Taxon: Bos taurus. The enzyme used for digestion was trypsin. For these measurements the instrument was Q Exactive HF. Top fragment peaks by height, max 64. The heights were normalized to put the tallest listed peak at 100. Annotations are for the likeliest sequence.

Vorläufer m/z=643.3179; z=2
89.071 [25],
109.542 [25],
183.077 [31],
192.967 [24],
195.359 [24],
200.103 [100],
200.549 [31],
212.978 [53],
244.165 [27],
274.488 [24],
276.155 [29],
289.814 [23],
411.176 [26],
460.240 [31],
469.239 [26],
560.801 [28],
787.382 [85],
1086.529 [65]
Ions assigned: 244.165 is y2+ +PK | 460.240 is y4+ +SE | 787.382 is y7+ +PTE | 1086.529 is y10+ +AEV | 200.103 is b2+ +AQ | 183.077 is b2-NH3+
Proposed peptide: AQAEVPTESEPK (confidence 90%)
Chemical formula: C54H88N14O22 | Taxon: Bos taurus | Neutral mass: 1284.621 Da